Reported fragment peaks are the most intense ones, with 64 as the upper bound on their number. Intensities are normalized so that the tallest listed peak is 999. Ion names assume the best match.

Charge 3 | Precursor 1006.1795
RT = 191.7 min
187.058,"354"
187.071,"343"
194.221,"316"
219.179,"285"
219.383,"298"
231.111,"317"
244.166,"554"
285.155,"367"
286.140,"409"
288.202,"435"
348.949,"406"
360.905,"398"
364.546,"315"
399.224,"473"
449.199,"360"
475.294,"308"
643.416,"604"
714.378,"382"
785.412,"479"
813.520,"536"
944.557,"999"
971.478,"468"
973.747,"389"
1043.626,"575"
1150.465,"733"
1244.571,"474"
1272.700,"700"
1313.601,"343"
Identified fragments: 288.202 y2; 643.416 y5; 813.520 y7; 944.557 y8; 1043.626 y9; 1272.700 y11; 714.378 b6; 785.412 b7; 971.478 b9; 1244.571 b12; 1313.601 b13-H2O; 187.071 int GE
Putative IDs:
* SRDELLAGESGESAQTLNDVMAVLLELR 90%
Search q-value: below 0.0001; Neutral mass: 3015.517 Da

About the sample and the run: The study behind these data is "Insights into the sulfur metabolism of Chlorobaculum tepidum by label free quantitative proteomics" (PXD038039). The sample was taken from Chlorobaculum tepidum TLS. Cleaved with trypsin. MS2 fragmentation method: HCD.